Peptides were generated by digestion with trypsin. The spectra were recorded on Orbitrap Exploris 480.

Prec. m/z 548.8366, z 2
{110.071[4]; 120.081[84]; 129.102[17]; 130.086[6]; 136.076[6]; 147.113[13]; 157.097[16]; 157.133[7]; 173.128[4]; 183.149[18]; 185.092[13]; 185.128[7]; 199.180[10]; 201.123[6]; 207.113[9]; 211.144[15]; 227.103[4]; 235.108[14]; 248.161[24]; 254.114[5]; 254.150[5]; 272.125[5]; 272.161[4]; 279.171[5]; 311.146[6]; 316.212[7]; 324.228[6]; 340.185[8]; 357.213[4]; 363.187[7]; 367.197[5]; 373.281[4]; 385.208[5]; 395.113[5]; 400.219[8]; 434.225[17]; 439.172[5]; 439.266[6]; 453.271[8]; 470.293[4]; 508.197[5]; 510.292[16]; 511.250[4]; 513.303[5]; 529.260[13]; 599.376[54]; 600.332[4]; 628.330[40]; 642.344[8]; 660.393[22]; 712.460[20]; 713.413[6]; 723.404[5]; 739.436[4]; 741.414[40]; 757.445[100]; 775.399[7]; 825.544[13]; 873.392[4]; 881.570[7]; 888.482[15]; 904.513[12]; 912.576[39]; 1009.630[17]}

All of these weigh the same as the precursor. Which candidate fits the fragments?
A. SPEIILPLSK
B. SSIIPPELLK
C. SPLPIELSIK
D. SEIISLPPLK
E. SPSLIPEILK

E, i.e. SPSLIPEILK. Matched b and y ions per candidate: 4 for A, 4 for B, 4 for C, 2 for D and 10 for E.

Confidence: 0.99
Fragment matches:
129.102  y1-H2O
130.086  y1-NH3
147.113  y1
157.097  a2
185.092  b2
254.114  b3-H2O
272.125  b3
324.228  int(LIP)
340.185  int(IPE)
357.213  a4
367.197  b4-H2O
373.281  y3
385.208  b4
453.271  int(LIPE)
599.376  y5
712.460  y6
825.544  y7
912.576  y8
1009.630  y9